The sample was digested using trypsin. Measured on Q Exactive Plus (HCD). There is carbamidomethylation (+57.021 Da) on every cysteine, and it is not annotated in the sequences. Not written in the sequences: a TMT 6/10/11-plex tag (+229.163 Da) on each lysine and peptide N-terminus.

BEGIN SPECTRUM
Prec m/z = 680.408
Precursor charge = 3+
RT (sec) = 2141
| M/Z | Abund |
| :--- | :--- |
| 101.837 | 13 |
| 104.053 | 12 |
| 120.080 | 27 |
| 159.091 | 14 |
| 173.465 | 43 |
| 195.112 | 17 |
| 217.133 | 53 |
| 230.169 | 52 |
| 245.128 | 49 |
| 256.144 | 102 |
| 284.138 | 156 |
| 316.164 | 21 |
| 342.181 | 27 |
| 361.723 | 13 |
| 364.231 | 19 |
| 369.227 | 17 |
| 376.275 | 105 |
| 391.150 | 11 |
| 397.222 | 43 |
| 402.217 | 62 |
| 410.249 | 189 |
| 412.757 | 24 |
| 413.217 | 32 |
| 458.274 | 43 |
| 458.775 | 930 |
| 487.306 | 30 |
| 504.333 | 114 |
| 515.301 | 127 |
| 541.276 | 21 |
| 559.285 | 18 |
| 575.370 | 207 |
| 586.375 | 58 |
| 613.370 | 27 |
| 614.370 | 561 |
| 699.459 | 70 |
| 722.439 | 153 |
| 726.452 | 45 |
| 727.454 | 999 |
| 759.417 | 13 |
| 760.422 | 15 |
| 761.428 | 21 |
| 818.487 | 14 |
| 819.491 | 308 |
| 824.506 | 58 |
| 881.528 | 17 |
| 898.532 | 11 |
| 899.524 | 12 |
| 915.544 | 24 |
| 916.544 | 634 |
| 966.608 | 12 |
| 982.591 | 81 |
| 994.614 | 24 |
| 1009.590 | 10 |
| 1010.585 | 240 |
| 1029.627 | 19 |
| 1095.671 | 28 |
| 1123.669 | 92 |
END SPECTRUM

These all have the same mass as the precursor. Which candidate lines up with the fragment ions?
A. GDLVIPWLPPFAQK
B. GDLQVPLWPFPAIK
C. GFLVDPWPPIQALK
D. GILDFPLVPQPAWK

A (GDLVIPWLPPFAQK).

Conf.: 99%
Labelled peaks:
120.080 imm. F
159.091 imm. W
195.112 internal PP
217.133 internal PF-CO
230.169 whole tag
245.128 internal PF
256.144 internal PW-CO
284.138 internal PW
316.164 internal PFA
342.181 internal PPF
361.723 y4^2
376.275 y1
397.222 internal IPW
402.217 b2
410.249 y5^2
413.217 internal PPFA
458.775 y6^2
487.306 a3
504.333 y2
515.301 b3
541.276 internal PPFAQ
575.370 y3
586.375 a4
614.370 b4
699.459 a5
722.439 y4
727.454 b5
819.491 y5
824.506 b6
899.524 y6-NH3
916.544 y6
982.591 a7
1010.585 b7
1029.627 y7
1095.671 a8
1123.669 b8